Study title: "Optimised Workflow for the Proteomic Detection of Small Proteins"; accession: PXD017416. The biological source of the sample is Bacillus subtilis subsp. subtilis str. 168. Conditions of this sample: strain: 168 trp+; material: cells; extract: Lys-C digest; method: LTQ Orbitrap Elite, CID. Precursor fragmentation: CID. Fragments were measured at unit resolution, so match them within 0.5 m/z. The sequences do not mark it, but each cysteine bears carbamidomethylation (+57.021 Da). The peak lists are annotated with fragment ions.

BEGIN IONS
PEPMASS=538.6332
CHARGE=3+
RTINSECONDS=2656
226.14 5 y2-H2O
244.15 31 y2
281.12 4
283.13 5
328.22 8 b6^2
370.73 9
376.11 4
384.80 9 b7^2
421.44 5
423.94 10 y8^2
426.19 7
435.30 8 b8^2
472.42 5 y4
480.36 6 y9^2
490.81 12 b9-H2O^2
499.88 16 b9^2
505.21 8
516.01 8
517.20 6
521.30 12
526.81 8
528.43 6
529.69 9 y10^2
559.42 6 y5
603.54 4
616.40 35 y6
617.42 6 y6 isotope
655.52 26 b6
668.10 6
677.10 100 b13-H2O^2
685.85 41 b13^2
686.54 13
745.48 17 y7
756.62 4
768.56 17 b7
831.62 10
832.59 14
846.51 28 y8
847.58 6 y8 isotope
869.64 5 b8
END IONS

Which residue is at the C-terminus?
K, lysine.

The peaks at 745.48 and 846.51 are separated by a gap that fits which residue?
The gap comes to 101.03. The residue that fits is threonine (T), residue mass 101.05.

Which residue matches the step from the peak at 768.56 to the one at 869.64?
The match is threonine (T): gap 101.08, residue mass 101.05.

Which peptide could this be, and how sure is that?
ITRGQVLTEGSIDPK
How sure: secure

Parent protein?
DNA-directed RNA polymerase subunit beta' (rpoC, P37871), residues 1018 to 1032.

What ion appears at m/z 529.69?
You are looking at y10^2 at m/z 529.69, which corresponds to the last 10 residues (VLTEGSIDPK), charge 2+.

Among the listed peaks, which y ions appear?
y2, y4, y5, y6, y7, y8, y9 and y10.

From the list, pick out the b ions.
b6, b7, b8, b9 and b13.